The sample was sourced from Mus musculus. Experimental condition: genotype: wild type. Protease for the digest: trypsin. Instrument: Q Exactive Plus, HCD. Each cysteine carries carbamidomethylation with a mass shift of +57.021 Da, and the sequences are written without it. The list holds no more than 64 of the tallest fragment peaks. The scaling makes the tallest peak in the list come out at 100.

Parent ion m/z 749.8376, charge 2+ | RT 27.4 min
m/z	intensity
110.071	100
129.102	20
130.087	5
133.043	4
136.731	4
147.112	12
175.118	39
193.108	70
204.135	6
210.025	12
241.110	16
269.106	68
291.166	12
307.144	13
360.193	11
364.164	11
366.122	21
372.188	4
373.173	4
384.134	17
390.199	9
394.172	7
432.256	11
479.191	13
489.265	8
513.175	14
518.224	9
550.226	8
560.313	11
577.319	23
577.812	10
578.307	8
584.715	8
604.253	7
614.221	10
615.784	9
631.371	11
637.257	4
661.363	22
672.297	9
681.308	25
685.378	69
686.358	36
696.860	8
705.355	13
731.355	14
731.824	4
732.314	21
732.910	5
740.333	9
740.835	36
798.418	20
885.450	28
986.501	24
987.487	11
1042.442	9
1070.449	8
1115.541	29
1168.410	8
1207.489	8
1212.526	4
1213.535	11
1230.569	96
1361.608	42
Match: HMN[+0.9840]ETSHTQGSLR (prob. 0.99)
Error: -1.6 ppm
Matched intensity: 55%
Source protein: BDNF/NT-3 growth factors receptor (Ntrk2, P15209)
Protein's organism: Mus musculus
Neutral mass: 1497.661 Da
Assigned peaks:
- 110.071: immonium H
- 175.118: y1
- 241.110: a2
- 269.106: b2
- 366.122: b3-H2O
- 384.134: b3
- 432.256: y4
- 513.175: b4
- 560.313: y5
- 614.221: b5
- 615.784: y11^2+
- 661.363: y6
- 672.297: y12-H2O^2+
- 681.308: y12^2+
- 740.835: p-H2O^2+
- 798.418: y7
- 885.450: y8
- 986.501: y9
- 1115.541: y10
- 1213.535: y11-NH3
- 1230.569: y11
- 1361.608: y12